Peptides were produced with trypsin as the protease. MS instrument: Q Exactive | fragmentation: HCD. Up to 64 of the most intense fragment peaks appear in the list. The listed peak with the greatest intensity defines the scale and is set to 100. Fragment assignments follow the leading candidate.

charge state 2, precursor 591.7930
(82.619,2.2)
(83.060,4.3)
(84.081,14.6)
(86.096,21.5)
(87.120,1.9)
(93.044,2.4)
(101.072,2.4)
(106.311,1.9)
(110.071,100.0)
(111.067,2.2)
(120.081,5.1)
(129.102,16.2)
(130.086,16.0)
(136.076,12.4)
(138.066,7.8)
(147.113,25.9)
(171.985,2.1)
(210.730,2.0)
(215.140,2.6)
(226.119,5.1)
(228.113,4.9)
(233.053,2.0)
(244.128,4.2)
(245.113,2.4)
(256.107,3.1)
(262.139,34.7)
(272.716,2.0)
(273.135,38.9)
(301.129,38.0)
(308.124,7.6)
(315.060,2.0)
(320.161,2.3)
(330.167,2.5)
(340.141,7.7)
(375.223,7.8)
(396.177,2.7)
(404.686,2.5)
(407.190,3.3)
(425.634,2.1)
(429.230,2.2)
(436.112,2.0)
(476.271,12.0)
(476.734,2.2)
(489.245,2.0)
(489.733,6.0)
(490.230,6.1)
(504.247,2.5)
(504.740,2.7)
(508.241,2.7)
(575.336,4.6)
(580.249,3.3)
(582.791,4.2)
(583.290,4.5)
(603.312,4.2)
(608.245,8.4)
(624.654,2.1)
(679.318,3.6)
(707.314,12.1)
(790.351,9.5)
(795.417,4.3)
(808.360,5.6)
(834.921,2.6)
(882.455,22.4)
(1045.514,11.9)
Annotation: {"84.08": "imm. K-NH3", "86.10": "imm. L/I", "110.07": "imm. H", "129.10": "y1-H2O", "130.09": "y1-NH3", "136.08": "imm. Y", "147.11": "y1", "215.14": "int. TI", "244.13": "y2-H2O", "245.11": "y2-NH3", "262.14": "y2", "273.14": "a2", "301.13": "b2", "308.12": "int. YSG", "320.16": "int. GYV", "330.17": "int. TID", "375.22": "y3", "404.69": "b7++", "407.19": "int. SGYV", "476.27": "y4", "575.34": "y5", "580.25": "a5", "582.79": "p-H2O++", "583.29": "p-H2O++ M+1", "608.25": "b5", "679.32": "a6", "707.31": "b6", "790.35": "b7-H2O", "795.42": "y7", "808.36": "b7", "882.46": "y8", "1045.51": "y9"}
Interpretation: HYSGYVTIDK
Confidence: 0.99
Modifications: none; Elemental formula: C54H79N13O17; Error: -0.2 ppm; Explained intensity: 82%; Bonds covered: 8 of 9; Order not shown by the fragments: G4-Y5